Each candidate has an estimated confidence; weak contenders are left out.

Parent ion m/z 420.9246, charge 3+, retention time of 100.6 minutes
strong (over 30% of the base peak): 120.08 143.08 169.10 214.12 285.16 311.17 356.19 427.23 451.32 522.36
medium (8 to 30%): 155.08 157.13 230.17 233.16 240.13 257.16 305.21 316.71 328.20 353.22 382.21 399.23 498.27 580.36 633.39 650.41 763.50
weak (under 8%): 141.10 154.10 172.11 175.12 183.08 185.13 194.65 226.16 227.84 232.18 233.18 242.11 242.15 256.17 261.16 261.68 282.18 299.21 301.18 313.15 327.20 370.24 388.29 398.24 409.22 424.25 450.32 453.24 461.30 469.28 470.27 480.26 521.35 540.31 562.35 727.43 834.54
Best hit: AAAAAAALQAK(tmtpro)
Reliability: 0.99
Not ruled out: -
PTMs: a TMTpro tag on K11
Formula: C49[13C]7H98N14[15N]2O16
Theoretical neutral mass: 1259.7522 Da
Matched intensity: 66%
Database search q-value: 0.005
Protein's organism: Homo sapiens
Precursor neutral mass: 1259.752 Da
Order not fixed by the main ion series: none
Fragment matches: 451.32 y1; 226.16 y1^2+; 522.36 y2; 261.68 y2^2+; 650.41 y3; 763.50 y4; 834.54 y5; 143.08 b2; 214.12 b3; 285.16 b4; 356.19 b5; 427.23 b6; 498.27 b7; 633.39 y3-NH3; 409.22 b6-H2O; 480.26 b7-H2O; 257.16 a4; 328.20 a5; 399.23 a6; 470.27 a7; 157.13 int(AL-CO); 185.13 int(AL); 242.15 int(LQ); 256.17 int(AAL); 327.20 int(AAAL); 305.21 whole tag

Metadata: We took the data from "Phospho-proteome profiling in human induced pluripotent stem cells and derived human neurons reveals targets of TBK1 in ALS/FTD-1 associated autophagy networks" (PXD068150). Sample origin: Homo sapiens. Sample conditions: method: TMTpro 18-plex, Orbitrap HCD MS2. Digestion was done with trypsin. Fragmentation type: HCD.